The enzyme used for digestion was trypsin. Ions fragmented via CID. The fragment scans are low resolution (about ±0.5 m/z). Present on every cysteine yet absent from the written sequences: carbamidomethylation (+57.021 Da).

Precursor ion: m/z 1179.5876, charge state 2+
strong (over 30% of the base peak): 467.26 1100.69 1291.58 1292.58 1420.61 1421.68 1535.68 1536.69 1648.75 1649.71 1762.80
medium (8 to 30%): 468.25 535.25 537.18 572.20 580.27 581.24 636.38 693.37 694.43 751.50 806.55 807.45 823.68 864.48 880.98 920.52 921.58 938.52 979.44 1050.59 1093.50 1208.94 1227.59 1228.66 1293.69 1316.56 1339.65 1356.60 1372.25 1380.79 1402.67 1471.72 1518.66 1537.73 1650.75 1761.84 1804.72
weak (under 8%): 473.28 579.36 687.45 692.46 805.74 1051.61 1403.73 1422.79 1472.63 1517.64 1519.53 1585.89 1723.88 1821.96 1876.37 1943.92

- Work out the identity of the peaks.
  467.26: b5-17, 468.25: b5-17 isotope, 537.18: y4, 579.36: b6-18, 580.27: b6-17, 581.24: b6-17 isotope, 636.38: y5, 692.46: b7-18, 693.37: b7-17, 694.43: b7-17 isotope, 751.50: y6, 806.55: b8-17, 807.45: b8-17 isotope, 823.68: b8, 864.48: y7, 920.52: b9-18, 938.52: b9, 979.44: y8, 1050.59: b10-17, 1093.50: y9, 1291.58: y11, 1292.58: y11 isotope, 1402.67: y12-18, 1403.73: y12-18 isotope, 1420.61: y12, 1421.68: y12 isotope, 1517.64: y13-18, 1518.66: y13-17, 1519.53: y13-17 isotope, 1535.68: y13, 1536.69: y13 isotope, 1648.75: y14, 1649.71: y14 isotope, 1761.84: y15, 1762.80: y15 isotope, 1821.96: b17

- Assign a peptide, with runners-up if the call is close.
  QGANLLLLDEPTNDLDVNTM(+15.99)R (secure)

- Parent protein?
  Energy-dependent translational throttle protein EttA (ettA, A0A1Z3NA05, Bdellovibrio bacteriovorus), residues 465 to 485.